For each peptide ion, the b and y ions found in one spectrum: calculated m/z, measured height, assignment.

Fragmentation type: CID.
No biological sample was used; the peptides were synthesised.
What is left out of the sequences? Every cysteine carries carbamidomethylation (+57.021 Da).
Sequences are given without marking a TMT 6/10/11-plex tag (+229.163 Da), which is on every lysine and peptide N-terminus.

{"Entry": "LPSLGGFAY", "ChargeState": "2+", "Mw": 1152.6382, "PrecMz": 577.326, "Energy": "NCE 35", "peakList": {"182.081": [15, "y1"], "253.118": [46, "y2"], "343.254": [69, "b1"], "514.230": [15, "y5"], "527.339": [15, "b3"], "627.314": [15, "y6"], "640.423": [23, "b4"], "697.445": [8, "b5"], "754.466": [38, "b6"], "811.398": [31, "y8"], "901.534": [100, "b7"], "972.572": [46, "b8"]}}

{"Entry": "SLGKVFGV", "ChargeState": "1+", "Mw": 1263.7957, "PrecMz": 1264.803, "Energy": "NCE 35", "peakList": {"430.286": [3, "b2"], "487.308": [2, "b3"], "778.502": [5, "y5"], "835.524": [17, "y6"], "844.566": [100, "b4"], "943.634": [91, "b5"], "948.608": [20, "y7"], "1090.703": [85, "b6"], "1147.724": [41, "b7"]}}

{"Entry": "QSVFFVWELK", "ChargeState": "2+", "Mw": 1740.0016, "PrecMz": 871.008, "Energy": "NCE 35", "peakList": {"358.229": [25, "b1"], "376.276": [32, "y1"], "445.261": [30, "b2"], "489.360": [49, "y2"], "525.813": [14, "y6²⁺"], "544.329": [42, "b3"], "618.402": [32, "y3"], "691.398": [56, "b4"], "692.397": [13, "y9²⁺"], "804.482": [100, "y4"], "838.466": [74, "b5"], "903.550": [45, "y5"], "937.534": [78, "b6"], "1050.619": [48, "y6"], "1123.614": [20, "b7"], "1197.687": [66, "y7"], "1252.656": [38, "b8"], "1296.755": [14, "y8"], "1365.740": [19, "b9"], "1383.787": [37, "y9"]}}

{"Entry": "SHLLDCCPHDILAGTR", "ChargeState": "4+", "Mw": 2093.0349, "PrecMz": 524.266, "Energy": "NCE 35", "peakList": {"175.119": [4, "y1"], "227.634": [7, "b2²⁺"], "259.158": [1, "y5²⁺"], "276.167": [2, "y2"], "284.176": [26, "b3²⁺"], "317.202": [3, "b1"], "327.182": [8, "y9³⁺"], "333.188": [6, "y3"], "340.718": [17, "b4²⁺"], "398.232": [22, "b5²⁺"], "404.225": [17, "y4"], "433.869": [4, "y11³⁺"], "441.743": [31, "y8²⁺"], "450.548": [10, "b9³⁺"], "454.261": [77, "b2"], "472.212": [4, "y12³⁺"], "478.247": [6, "b6²⁺"], "488.890": [84, "b10³⁺"], "490.270": [15, "y9²⁺"], "509.906": [10, "y13³⁺"], "547.601": [14, "y14³⁺"], "558.262": [3, "b7²⁺"], "564.280": [17, "b12³⁺"], "567.345": [26, "b3"], "570.285": [6, "y10²⁺"], "587.959": [2, "b13³⁺"], "593.287": [2, "y15³⁺"], "606.789": [16, "b8²⁺"], "630.393": [15, "y6"], "640.648": [8, "b15³⁺"], "650.300": [61, "y11²⁺"], "675.318": [2, "b9²⁺"], "707.814": [100, "y12²⁺"], "732.832": [4, "b10²⁺"], "745.420": [17, "y7"], "764.356": [80, "y13²⁺"], "789.374": [5, "b11²⁺"], "795.456": [2, "b5"], "820.898": [7, "y14²⁺"], "845.916": [3, "b12²⁺"], "882.479": [2, "y8"], "889.427": [2, "y15²⁺"], "979.532": [7, "y9"]}}

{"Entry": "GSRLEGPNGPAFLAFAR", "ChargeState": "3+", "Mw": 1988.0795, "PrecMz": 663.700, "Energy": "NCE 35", "peakList": {"246.156": [3, "y2"], "265.666": [19, "b3²⁺"], "287.192": [3, "b1"], "322.208": [6, "b4²⁺"], "374.224": [6, "b2"], "386.729": [100, "b5²⁺"], "393.224": [10, "y3"], "415.240": [16, "b6²⁺"], "446.756": [6, "y8²⁺"], "463.766": [3, "b7²⁺"], "464.262": [36, "y4"], "475.266": [3, "y9²⁺"], "520.788": [34, "b8²⁺"], "530.325": [4, "b3"], "532.288": [7, "y10²⁺"], "549.299": [34, "b9²⁺"], "577.346": [33, "y5"], "580.814": [9, "y11²⁺"], "597.825": [9, "b10²⁺"], "609.325": [3, "y12²⁺"], "633.344": [61, "b11²⁺"], "643.409": [28, "b4"], "673.846": [3, "y13²⁺"], "706.878": [67, "b12²⁺"], "724.414": [34, "y6"], "730.388": [4, "y14²⁺"], "763.420": [49, "b13²⁺"], "772.451": [12, "b5"], "795.451": [19, "y7"], "798.938": [85, "b14²⁺"], "808.439": [6, "y15²⁺"], "829.473": [3, "b6"], "851.955": [3, "y16²⁺"], "872.473": [54, "b15²⁺"], "892.504": [42, "y8"], "907.991": [66, "b16²⁺"], "926.526": [3, "b7"], "949.525": [28, "y9"], "1040.569": [4, "b8"], "1063.568": [9, "y10"], "1097.590": [4, "b9"], "1160.621": [9, "y11"], "1217.643": [39, "y12"], "1265.680": [1, "b11"], "1346.685": [3, "y13"], "1459.769": [3, "y14"]}}

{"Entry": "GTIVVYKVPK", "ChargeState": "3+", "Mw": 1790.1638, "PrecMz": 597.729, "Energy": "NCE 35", "peakList": {"287.192": [1, "b1"], "376.276": [12, "y1"], "388.239": [9, "b2"], "465.331": [10, "y4²⁺"], "473.328": [100, "y2"], "501.323": [18, "b3"], "546.863": [22, "y5²⁺"], "572.397": [16, "y3"], "600.392": [5, "b4"], "610.394": [64, "b7²⁺"], "645.931": [39, "y7²⁺"], "659.929": [58, "b8²⁺"], "699.460": [16, "b5"], "702.473": [11, "y8²⁺"], "752.997": [5, "y9²⁺"], "862.524": [5, "b6"], "929.655": [4, "y4"], "1092.718": [4, "y5"], "1191.786": [2, "y6"], "1318.850": [2, "b8"]}}

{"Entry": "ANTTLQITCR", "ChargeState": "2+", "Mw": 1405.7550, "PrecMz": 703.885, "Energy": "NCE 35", "peakList": {"301.207": [27, "b1"], "335.150": [6, "y2"], "415.250": [21, "b2"], "436.197": [14, "y3"], "446.239": [1, "y7²⁺"], "496.763": [1, "y8²⁺"], "516.298": [18, "b3"], "549.281": [18, "y4"], "553.785": [1, "y9²⁺"], "617.346": [44, "b4"], "677.340": [22, "y5"], "730.430": [37, "b5"], "790.424": [23, "y6"], "858.488": [100, "b6"], "891.472": [30, "y7"], "971.572": [53, "b7"], "992.519": [26, "y8"], "1072.620": [24, "b8"], "1106.562": [51, "y9"], "1232.651": [15, "b9"]}}

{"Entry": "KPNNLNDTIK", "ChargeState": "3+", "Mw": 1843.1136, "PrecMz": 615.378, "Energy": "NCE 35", "peakList": {"294.218": [12, "b1²⁺"], "376.276": [33, "y1"], "399.766": [7, "b3²⁺"], "456.787": [51, "b4²⁺"], "489.360": [19, "y2"], "513.329": [26, "b5²⁺"], "570.351": [28, "b6²⁺"], "580.827": [2, "y8²⁺"], "587.428": [33, "b1"], "590.407": [63, "y3"], "627.864": [100, "b7²⁺"], "629.354": [16, "y9²⁺"], "678.388": [23, "b8²⁺"], "705.434": [21, "y4"], "734.930": [15, "b9²⁺"], "798.524": [3, "b3"], "819.477": [28, "y5"], "912.567": [2, "b4"], "932.561": [6, "y6"], "1025.651": [2, "b5"], "1046.604": [3, "y7"], "1254.721": [2, "b7"], "1257.700": [9, "y9"]}}